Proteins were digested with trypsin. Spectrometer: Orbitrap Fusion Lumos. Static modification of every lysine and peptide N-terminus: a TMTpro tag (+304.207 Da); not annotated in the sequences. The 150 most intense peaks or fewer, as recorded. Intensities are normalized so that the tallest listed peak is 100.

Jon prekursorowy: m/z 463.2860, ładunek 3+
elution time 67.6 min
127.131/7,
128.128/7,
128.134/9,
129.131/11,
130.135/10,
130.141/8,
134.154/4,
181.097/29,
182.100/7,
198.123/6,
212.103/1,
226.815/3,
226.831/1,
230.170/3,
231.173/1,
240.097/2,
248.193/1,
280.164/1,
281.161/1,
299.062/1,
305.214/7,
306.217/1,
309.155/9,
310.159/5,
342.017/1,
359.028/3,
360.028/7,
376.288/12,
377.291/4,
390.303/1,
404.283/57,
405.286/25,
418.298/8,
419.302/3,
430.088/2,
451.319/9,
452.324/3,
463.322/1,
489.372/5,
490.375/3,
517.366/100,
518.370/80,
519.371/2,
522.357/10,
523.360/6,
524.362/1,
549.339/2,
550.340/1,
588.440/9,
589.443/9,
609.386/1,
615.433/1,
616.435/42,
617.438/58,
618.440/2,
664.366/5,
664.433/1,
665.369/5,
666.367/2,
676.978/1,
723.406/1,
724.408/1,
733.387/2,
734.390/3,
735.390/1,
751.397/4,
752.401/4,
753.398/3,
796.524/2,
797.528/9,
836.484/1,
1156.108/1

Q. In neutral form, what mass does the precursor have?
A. Take the m/z, subtract 1.00728, multiply what remains by 3, and you get 1386.836 Da.

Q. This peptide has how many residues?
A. 7 amino acid residues.

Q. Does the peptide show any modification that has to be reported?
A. No modification to report.

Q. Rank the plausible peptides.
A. LVFDGTK
Probability: 85%

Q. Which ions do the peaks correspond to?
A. 517.366 -> b2; 129.131 -> reporter ion; 130.135 -> reporter ion; 451.319 -> y1; 128.134 -> reporter ion; 130.141 -> reporter ion; 418.298 -> b1; 305.214 -> intact tag; 128.128 -> reporter ion; 127.131 -> reporter ion; 489.372 -> a2; 134.154 -> reporter ion; 452.324 -> y1 isotope; 419.302 -> b1 isotope; 306.217 -> intact tag isotope; 390.303 -> a1; 724.408 -> y4; 609.386 -> y3; 664.433 -> b3; 836.484 -> b5

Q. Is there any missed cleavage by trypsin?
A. No.

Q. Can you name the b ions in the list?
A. b1, b2, b3 and b5.